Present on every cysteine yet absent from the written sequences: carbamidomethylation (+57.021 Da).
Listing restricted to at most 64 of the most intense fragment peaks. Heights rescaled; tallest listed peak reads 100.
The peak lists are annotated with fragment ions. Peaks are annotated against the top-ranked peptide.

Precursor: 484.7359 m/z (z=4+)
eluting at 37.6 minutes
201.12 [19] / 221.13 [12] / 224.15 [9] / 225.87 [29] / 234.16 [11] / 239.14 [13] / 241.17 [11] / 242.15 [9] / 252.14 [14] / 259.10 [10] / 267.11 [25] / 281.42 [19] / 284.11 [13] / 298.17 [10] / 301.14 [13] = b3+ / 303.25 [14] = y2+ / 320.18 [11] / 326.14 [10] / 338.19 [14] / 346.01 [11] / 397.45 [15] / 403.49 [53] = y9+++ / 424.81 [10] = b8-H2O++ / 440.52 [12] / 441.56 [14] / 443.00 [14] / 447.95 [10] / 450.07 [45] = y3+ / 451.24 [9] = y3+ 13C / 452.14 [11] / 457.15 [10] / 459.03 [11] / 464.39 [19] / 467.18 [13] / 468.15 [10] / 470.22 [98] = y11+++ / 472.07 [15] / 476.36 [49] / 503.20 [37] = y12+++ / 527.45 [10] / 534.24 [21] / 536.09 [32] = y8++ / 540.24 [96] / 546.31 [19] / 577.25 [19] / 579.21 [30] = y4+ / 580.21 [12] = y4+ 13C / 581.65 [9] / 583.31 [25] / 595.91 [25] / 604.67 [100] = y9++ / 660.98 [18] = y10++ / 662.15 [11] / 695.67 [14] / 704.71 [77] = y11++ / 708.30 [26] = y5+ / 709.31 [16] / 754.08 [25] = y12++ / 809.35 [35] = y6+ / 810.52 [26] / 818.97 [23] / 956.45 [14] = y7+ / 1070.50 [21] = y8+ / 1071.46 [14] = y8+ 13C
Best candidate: NGEEVSLHNFTEEFKR (99%)
Formula: C84H126N24O29 | Error: +1.2 ppm | Intensity explained: 47% | Bonds covered: 12 of 15 | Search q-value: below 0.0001 | From protein: Uncharacterized protein YqxJ (yqxJ, P24809) | Residues: 67-82 | Observed mass: 1934.914 Da | Order not shown by the fragments: N1-E3, K15-R16

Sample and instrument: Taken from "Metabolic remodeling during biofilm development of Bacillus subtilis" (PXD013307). In terms of species, the sample is from Bacillus subtilis subsp. subtilis NCIB 3610 = ATCC 6051 = DSM 10. Proteolysis: trypsin. The spectra were recorded with HCD fragmentation. Fragment tolerance: 0.5 m/z.